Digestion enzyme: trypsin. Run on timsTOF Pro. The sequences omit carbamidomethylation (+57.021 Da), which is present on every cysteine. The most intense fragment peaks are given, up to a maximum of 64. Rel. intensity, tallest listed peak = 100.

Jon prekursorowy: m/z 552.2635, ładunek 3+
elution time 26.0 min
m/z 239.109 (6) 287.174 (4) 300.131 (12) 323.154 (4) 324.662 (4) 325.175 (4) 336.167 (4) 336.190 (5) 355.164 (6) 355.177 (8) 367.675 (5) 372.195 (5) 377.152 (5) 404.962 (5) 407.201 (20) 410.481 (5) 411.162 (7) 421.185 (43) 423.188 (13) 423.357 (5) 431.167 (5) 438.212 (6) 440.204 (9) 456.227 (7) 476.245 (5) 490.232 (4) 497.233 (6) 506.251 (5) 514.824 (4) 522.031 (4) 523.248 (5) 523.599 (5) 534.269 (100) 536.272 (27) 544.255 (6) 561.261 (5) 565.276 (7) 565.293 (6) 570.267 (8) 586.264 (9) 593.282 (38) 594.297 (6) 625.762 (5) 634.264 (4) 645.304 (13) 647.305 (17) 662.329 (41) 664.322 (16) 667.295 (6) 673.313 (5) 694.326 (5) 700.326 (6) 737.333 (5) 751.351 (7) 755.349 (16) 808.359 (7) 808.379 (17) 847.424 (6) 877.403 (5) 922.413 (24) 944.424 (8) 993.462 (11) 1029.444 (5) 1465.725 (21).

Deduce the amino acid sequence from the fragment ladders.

The 3+ precursor ion, m/z 552.2635, has neutral mass 1653.769 Da.

The y ions, taken from the C-terminus, build up from water plus a proton (19.018):
y? 421.185: +402.167 = unidentified residues
y? 534.269: +113.084 = L/I
y? 662.329: +128.060 = Q
y? 847.424: +185.095 = possibly A + N, or G + Q (order not shown)
Final y -> MH+: 807.35 = unidentified residues

Reading the b ions from the N-terminus, with a proton (1.007) as the start:
b2 239.109: +238.102 = possibly H + T (order not shown)
b3 336.167: +97.058 = P
b4 407.201: +71.034 = A
b5 593.282: +186.081 = W
b6 694.326: +101.044 = T
b7 751.351: +57.025 = G
b8 808.379: +57.028 = G
b9 922.413: +114.034 = N
b10 993.462: +71.049 = A

Reading, N- to C-terminus: <238.102>PAWTGGNAQL<402.167> (unresolved stretches are given as masses). I and L are not distinguished.

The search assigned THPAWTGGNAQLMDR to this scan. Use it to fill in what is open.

238.102 Da is TH, whose residues add up to 238.107.
402.167 Da is MDR, whose residues add up to 402.169.
The whole peptide comes to 1653.768 Da, against 1653.769 measured.

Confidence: 99%
Fragment assignments: 239.109 [b2]; 300.131 [int. GGNA]; 323.154 [y5-17(2+)]; 336.167 [b3]; 355.177 [int. PAW]; 407.201 [b4]; 421.185 [y3]; 456.227 [int. PAWT]; 497.233 [b10(2+)]; 523.248 [y10-17(2+)]; 534.269 [y4]; 561.261 [b11(2+)]; 570.267 [int. PAWTGG]; 593.282 [b5]; 645.304 [y5-17]; 662.329 [y5]; 694.326 [b6]; 700.326 [y13-17(2+)]; 751.351 [b7]; 808.379 [b8]; 847.424 [y7]; 922.413 [b9]; 944.424 [y9-17]; 993.462 [b10]